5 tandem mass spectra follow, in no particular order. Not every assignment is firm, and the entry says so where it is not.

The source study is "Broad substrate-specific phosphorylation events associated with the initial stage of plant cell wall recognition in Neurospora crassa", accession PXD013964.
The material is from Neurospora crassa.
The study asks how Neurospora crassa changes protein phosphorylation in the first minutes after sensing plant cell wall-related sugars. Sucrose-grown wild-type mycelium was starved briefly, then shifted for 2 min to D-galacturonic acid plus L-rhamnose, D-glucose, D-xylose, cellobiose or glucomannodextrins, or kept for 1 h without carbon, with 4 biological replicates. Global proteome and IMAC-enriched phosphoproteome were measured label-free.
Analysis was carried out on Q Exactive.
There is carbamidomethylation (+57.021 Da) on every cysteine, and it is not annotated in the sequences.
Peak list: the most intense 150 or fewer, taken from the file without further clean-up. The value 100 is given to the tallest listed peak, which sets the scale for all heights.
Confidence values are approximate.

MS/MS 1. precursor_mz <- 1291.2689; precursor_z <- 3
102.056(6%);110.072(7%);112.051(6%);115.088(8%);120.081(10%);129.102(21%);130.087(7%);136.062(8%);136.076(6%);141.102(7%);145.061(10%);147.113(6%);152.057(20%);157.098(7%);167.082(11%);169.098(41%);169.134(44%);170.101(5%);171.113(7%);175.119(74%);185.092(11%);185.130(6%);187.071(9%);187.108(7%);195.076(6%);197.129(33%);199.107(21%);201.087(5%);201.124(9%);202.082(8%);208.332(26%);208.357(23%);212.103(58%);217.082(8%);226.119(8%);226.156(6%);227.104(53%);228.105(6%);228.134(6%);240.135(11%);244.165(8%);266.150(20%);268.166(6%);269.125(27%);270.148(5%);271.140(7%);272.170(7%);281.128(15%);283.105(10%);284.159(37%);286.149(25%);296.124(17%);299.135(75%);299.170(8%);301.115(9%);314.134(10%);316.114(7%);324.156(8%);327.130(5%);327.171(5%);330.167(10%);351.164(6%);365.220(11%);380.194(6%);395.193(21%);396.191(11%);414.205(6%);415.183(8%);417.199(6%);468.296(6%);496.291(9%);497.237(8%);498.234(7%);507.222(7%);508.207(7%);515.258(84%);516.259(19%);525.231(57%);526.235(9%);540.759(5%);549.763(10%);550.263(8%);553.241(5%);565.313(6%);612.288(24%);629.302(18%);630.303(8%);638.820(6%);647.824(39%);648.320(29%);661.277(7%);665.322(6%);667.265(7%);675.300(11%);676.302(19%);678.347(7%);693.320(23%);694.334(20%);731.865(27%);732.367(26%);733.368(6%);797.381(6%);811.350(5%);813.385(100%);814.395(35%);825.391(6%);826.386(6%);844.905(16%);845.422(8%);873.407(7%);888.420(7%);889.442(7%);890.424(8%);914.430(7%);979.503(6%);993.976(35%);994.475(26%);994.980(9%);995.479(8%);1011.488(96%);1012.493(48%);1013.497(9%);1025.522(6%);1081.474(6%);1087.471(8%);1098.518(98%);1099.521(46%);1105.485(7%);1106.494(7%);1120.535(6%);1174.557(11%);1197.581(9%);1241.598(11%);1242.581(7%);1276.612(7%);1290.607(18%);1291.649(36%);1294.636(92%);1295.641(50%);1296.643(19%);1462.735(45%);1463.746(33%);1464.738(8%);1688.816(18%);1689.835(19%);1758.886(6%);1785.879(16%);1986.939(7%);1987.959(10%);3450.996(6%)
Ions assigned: none made
Peptide matches: not identified

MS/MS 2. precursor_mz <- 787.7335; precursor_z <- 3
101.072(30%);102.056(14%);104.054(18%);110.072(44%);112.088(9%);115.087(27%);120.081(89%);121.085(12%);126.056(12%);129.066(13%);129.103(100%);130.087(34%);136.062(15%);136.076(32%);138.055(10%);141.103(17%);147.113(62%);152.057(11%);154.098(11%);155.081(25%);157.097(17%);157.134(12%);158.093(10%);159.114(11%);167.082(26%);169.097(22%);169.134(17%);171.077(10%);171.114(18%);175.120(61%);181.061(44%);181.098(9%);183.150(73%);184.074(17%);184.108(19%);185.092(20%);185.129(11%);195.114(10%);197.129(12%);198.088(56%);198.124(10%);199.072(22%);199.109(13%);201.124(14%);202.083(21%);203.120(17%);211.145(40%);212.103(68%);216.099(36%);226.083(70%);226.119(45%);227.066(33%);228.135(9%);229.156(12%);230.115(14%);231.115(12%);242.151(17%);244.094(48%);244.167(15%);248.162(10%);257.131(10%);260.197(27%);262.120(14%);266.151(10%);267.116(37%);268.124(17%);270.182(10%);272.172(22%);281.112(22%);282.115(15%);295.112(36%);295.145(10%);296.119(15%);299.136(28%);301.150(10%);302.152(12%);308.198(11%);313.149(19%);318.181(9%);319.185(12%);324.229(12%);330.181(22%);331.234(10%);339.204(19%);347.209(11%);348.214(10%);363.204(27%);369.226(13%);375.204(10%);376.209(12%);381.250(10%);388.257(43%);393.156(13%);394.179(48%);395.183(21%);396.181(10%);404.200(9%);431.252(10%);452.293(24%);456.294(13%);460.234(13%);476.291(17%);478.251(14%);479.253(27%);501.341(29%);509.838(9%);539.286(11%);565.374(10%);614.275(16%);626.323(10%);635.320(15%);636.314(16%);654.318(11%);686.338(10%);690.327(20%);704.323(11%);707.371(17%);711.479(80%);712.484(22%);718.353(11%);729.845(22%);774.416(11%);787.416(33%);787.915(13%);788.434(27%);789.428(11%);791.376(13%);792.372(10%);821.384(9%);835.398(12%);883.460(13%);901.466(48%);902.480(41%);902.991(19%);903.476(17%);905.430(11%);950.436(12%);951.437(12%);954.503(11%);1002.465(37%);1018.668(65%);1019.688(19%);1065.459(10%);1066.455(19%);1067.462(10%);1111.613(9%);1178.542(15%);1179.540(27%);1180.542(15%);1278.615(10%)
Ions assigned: none made
Peptide matches: no reliable match

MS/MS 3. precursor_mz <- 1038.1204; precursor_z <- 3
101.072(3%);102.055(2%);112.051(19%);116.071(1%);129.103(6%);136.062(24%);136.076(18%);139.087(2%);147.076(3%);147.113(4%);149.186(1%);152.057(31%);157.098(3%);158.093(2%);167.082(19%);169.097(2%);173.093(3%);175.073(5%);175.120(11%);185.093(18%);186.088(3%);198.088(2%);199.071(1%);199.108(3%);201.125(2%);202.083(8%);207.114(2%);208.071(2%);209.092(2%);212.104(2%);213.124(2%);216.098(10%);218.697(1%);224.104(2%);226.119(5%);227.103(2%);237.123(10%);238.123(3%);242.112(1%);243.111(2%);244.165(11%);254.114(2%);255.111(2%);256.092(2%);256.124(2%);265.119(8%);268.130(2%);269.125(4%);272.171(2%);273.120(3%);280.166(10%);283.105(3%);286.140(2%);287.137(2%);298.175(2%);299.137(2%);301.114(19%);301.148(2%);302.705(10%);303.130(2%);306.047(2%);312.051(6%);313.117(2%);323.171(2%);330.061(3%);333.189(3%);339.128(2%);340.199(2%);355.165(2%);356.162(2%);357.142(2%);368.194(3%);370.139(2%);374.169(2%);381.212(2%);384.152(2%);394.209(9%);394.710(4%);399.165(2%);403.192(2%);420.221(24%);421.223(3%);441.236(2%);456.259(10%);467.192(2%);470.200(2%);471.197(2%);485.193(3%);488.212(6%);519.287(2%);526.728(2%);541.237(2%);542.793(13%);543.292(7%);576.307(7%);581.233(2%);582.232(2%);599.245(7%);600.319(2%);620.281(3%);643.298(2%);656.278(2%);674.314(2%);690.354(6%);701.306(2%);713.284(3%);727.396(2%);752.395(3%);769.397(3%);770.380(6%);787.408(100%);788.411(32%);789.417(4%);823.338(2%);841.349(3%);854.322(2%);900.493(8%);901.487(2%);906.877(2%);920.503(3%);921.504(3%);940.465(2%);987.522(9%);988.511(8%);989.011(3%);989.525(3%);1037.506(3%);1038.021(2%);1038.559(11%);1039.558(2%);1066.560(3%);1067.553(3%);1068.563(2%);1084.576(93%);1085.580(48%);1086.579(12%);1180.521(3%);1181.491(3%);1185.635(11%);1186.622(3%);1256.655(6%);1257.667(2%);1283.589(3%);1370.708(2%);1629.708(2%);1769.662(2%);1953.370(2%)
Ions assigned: none made
Peptide matches: not identified

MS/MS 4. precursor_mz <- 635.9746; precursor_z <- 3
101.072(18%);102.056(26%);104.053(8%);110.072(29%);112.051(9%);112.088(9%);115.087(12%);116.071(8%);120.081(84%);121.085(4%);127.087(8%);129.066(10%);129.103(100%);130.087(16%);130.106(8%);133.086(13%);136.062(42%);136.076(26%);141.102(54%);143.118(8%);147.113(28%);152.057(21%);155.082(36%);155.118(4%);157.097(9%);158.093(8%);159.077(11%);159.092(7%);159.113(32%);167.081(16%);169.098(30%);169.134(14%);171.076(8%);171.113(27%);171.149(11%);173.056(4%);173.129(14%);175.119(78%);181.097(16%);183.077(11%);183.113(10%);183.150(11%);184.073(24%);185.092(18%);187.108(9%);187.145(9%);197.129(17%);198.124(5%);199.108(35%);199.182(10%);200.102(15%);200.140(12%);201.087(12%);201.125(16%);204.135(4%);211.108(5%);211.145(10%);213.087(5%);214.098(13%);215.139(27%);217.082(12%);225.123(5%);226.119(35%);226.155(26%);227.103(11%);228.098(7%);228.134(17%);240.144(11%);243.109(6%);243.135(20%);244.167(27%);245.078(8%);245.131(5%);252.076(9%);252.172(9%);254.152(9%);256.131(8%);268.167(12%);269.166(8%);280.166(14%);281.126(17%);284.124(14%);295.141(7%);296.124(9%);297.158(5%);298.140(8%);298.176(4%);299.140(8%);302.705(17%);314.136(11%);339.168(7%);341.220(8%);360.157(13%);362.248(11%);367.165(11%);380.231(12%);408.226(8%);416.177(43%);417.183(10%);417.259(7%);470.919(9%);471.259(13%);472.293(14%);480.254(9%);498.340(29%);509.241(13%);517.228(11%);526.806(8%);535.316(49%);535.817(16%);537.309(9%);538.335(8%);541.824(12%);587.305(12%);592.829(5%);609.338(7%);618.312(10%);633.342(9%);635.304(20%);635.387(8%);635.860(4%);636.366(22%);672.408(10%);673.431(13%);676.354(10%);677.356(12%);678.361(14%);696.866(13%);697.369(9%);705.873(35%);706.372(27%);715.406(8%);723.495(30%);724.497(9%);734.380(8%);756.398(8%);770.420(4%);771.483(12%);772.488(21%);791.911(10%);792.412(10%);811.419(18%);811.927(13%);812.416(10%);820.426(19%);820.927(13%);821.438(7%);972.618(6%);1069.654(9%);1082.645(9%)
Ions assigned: none made
Peptide matches: unknown

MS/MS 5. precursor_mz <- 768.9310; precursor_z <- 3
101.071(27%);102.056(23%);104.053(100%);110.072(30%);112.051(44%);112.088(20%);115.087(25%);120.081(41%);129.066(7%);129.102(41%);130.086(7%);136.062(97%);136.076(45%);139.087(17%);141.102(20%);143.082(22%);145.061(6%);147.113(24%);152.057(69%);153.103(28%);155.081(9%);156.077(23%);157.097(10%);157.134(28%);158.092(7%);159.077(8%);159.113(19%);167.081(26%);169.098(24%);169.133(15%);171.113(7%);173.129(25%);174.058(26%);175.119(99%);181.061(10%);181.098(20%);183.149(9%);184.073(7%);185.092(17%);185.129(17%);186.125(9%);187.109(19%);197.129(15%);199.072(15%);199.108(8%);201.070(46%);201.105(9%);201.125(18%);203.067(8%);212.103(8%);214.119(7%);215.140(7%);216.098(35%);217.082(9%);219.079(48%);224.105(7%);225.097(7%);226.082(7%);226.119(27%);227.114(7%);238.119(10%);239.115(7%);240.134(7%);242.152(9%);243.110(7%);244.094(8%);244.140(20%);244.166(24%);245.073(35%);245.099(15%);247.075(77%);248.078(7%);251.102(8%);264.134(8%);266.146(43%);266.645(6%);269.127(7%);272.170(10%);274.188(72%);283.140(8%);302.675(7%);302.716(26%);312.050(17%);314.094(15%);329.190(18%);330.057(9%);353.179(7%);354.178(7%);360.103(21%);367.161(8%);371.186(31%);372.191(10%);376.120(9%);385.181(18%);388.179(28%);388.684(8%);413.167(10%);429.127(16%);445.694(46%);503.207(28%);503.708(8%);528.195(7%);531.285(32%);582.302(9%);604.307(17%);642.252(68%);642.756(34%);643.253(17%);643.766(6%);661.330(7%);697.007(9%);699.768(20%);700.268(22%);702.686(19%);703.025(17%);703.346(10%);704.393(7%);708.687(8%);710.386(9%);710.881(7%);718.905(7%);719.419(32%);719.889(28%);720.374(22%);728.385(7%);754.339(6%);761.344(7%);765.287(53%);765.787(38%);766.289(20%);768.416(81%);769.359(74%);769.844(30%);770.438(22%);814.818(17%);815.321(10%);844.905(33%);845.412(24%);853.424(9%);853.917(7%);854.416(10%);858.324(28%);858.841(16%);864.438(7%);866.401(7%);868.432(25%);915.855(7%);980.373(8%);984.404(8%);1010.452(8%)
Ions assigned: none made
Peptide matches: unidentified